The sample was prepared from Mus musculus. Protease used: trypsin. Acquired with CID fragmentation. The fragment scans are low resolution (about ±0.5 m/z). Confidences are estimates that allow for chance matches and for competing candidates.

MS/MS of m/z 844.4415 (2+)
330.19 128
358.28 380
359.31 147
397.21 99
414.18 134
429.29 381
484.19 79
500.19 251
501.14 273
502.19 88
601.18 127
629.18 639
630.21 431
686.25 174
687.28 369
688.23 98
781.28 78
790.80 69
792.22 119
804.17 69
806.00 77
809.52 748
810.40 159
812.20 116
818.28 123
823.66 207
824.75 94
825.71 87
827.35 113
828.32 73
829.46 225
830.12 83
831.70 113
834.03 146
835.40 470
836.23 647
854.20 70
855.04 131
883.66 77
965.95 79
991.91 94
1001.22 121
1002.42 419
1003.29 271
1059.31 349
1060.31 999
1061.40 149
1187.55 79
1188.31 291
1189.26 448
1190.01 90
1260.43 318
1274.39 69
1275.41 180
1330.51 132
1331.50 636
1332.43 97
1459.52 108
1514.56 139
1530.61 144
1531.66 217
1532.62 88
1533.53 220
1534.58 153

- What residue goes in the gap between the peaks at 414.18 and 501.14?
  The spacing comes out at 86.96. That corresponds to serine (S), residue mass 87.03.

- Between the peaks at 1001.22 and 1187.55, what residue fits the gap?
  The gap equals 186.33 and corresponds to tryptophan (W), which has a residue mass of 186.08.

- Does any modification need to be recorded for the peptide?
  Yes. Modification(s): a TMT 6/10/11-plex tag on the N-terminus.

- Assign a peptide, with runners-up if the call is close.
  {"(+229.16)-QAAEGPAFWSPAAR": "very strong, 99%"}

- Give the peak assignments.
  330.19 [a1] | 358.28 [b1] | 397.21 [y4-17] | 414.18 [y4] | 429.29 [b2] | 484.19 [y5-17] | 500.19 [b3] | 501.14 [y5] | 502.19 [y5 isotope] | 601.18 [a4] | 629.18 [b4] | 686.25 [b5] | 687.28 [y6] | 688.23 [y6 isotope] | 835.40 [prec-18^2] | 854.20 [b7] | 1001.22 [b8] | 1002.42 [y9] | 1003.29 [y9 isotope] | 1059.31 [y10] | 1187.55 [b9] | 1188.31 [y11] | 1274.39 [b10] | 1330.51 [y13]

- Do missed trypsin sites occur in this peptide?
  No.

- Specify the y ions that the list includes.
  y4, y5, y6, y9, y10, y11 and y13.

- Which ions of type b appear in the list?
  b1, b2, b3, b4, b5, b7, b8, b9 and b10.

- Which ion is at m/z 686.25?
  Assignment for m/z 686.25: b5, i.e. the first 5 residues (QAAEG), charge 1+.